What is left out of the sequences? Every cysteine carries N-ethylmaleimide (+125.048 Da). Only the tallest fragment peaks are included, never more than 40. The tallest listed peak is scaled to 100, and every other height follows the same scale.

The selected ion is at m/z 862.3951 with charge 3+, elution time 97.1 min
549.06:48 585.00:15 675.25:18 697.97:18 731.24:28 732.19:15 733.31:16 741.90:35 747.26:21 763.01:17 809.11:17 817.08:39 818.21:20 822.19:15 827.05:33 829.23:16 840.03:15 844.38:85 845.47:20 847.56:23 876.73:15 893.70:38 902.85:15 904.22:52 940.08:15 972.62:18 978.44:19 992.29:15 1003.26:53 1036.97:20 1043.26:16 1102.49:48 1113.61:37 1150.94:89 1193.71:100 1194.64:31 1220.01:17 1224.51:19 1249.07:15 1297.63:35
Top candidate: HFCGGSLINDQWVVSAAHCYK - 99%
Modifications: only the fixed ones; Formula: C116H165N31O33S2; Calculated monoisotopic mass: 2584.1627 Da; Error: +0.3 ppm; Intensity explained: 47%; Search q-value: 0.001; Precursor neutral mass: 2584.163 Da; Specificity: one end was not made by the enzyme; Order not fixed by the main ion series: G4-L7, N9-D10, H18-Y20
Interpreted peaks: {"y4": 675.25, "y6": 817.08, "y7": 904.22, "y8": 1003.26, "y9": 1102.49, "y13(3+)": 549.06, "y18(2+)": 1036.97, "y19(2+)": 1150.94, "y20(2+)": 1224.51, "b7": 827.05, "b8": 940.08, "b10(2+)": 585.00, "b11": 1297.63, "b20(2+)": 1220.01, "b7-18": 809.11, "b12-18(2+)": 733.31, "y6 isotope": 818.21}

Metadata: Enzyme: trypsin. Instrument: Orbitrap Fusion Lumos; fragmentation: CID. Low-resolution MS/MS; allow 0.5 m/z on fragment masses.